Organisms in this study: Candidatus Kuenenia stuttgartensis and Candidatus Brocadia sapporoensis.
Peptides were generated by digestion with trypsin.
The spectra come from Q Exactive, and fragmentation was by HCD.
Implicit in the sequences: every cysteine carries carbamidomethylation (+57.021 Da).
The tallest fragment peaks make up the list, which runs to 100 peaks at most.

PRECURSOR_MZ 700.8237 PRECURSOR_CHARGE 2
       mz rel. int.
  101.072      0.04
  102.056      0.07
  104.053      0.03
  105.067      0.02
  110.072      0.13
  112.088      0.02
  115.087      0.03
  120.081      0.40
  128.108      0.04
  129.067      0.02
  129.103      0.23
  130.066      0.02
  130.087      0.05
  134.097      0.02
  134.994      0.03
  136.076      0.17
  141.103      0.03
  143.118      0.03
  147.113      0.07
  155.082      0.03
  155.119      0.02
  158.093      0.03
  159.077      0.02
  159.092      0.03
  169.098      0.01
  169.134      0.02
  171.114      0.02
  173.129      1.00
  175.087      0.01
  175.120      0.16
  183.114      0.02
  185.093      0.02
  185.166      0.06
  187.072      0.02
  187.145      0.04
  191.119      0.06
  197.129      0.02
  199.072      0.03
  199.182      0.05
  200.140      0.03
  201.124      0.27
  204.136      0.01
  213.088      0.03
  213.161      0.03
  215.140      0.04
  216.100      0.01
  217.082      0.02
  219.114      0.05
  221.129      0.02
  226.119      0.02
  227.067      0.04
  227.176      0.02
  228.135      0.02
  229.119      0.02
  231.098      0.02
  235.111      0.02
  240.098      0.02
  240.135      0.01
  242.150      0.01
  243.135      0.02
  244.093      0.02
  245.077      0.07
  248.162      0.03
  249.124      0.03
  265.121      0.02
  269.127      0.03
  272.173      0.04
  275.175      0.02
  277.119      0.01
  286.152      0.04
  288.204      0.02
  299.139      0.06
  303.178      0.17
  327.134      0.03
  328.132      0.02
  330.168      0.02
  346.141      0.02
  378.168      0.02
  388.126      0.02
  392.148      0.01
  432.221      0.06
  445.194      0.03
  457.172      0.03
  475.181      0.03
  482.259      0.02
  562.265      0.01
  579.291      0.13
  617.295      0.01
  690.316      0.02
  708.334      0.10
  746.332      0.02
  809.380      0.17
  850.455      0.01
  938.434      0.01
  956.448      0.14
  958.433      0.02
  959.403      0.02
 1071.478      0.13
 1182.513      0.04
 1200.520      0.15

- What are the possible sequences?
  SIEDFTEFEQR (prob. 0.99)

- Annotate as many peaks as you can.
  imm Q 101.072
imm E 102.056
imm R-NH3 112.088
imm F 120.081
y1-NH3 158.093
a2 173.129
y1 175.120
b2-H2O 183.114
b2 201.124
int TE-H2O 213.088
int IE-CO 215.140
int ED-CO 217.082
int FT-CO 221.129
int ED-H2O 227.067
int TE 231.098
int IE 243.135
int ED 245.077
int FT 249.124
int EF 277.119
y2-NH3 286.152
y2 303.178
b3 330.168
int FTE 378.168
int EDF 392.148
y3 432.221
b4 445.194
y4-NH3 562.265
y4 579.291
y5-H2O 690.316
y5 708.334
y6 809.380
y7-H2O 938.434
y7 956.448
y8 1071.478
y9-H2O 1182.513
y9 1200.520

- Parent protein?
  Diheme cytochrome c (KsCSTR_31120, Q1Q516, Kuenenia stuttgartiensis), residues 296 to 306; it is shared, with other genes numbering 1.

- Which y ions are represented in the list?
  y1, y2, y3, y4, y5, y6, y7, y8 and y9.

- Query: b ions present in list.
  b2, b3 and b4.